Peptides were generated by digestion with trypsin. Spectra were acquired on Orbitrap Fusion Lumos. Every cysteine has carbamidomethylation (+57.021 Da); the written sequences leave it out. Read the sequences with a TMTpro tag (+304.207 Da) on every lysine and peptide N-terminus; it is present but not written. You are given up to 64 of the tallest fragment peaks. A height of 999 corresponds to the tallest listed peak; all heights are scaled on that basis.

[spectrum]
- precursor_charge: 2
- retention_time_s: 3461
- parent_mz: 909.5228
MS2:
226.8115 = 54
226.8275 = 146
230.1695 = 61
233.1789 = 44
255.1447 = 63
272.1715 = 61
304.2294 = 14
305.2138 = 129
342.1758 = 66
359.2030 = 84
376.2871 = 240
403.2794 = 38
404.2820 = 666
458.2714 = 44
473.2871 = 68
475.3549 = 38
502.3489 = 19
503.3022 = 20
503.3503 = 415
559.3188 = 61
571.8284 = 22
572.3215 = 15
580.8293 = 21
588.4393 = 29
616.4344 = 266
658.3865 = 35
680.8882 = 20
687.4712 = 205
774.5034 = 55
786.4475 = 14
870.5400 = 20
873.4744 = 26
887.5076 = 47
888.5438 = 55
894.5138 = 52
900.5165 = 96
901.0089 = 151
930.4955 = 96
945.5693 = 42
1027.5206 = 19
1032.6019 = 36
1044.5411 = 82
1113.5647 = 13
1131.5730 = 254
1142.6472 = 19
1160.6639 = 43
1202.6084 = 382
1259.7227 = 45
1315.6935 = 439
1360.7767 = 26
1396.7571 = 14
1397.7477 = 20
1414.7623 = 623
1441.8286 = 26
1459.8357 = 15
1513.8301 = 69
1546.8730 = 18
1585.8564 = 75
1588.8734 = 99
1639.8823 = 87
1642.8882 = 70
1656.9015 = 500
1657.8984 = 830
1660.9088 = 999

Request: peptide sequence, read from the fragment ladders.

A precursor at m/z 909.5228 with charge 2+ means a neutral mass of 1817.031 Da.

Start at 19.018 (water plus a proton) and follow the y series from the C-terminus:
y2 272.1715: +253.1537 = a gap (could be P + R, in either order)
y3 359.2030: +87.0315 = S
y4 458.2714: +99.0684 = V
y5 559.3188: +101.0474 = T
y6 658.3865: +99.0677 = V
y7 786.4475: +128.0610 = Q
y8 873.4744: +87.0269 = S
y9 930.4955: +57.0211 = G
y10 1044.5411: +114.0456 = N
y11 1131.5730: +87.0319 = S
y12 1202.6084: +71.0354 = A
y13 1315.6935: +113.0851 = L/I
y14 1414.7623: +99.0688 = V
From the last y ion up to MH+: 403.28 = V with the terminal +304.21

b ions read from the N-terminal end; the starting point is a proton (1.007):
b1 404.2820: +403.2747 = V with the terminal +304.21
b2 503.3503: +99.0683 = V
b3 616.4344: +113.0841 = L/I
b4 687.4712: +71.0368 = A
b5 774.5034: +87.0322 = S
b6 888.5438: +114.0404 = N
b7 945.5693: +57.0255 = G
b8 1032.6019: +87.0326 = S
b9 1160.6639: +128.0620 = Q
b10 1259.7227: +99.0588 = V
b11 1360.7767: +101.0540 = T
b12 1459.8357: +99.0590 = V
b13 1546.8730: +87.0373 = S
From the last b ion to the whole peptide (MH+ - H2O): 253.15 = a gap (could be P + R, in either order)

What the steps support is VVLASNGSQVTVS[253.1537 Da]; they leave the rest open. L is written for L/I.

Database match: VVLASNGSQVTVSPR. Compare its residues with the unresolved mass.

The gap of 253.1537 is PR, calculated 253.154.
Calculated mass 1817.033 Da; observed 1817.031 Da.

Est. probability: 99%
What each peak is:
  272.1715 y2 +PR
  359.2030 y3 +S
  458.2714 y4 +V
  559.3188 y5 +T
  658.3865 y6 +V
  786.4475 y7 +Q
  873.4744 y8 +S
  930.4955 y9 +G
  1044.5411 y10 +N
  1131.5730 y11 +S
  1202.6084 y12 +A
  1315.6935 y13 +L
  1414.7623 y14 +V
  404.2820 b1 +V
  503.3503 b2 +V
  616.4344 b3 +L
  687.4712 b4 +A
  774.5034 b5 +S
  888.5438 b6 +N
  945.5693 b7 +G
  1032.6019 b8 +S
  1160.6639 b9 +Q
  1259.7227 b10 +V
  1360.7767 b11 +T
  1459.8357 b12 +V
  1546.8730 b13 +S
  255.1447 y2-NH3
  342.1758 y3-NH3
  1027.5206 y10-NH3
  1113.5647 y11-H2O
  1396.7571 y14-H2O
  1397.7477 y14-NH3
  870.5400 b6-H2O
  1142.6472 b9-H2O
  1441.8286 b12-H2O
  376.2871 a1
  475.3549 a2
  588.4393 a3
  900.5165 prec-H2O 2+
  901.0089 prec-NH3 2+
  305.2138 cleaved tag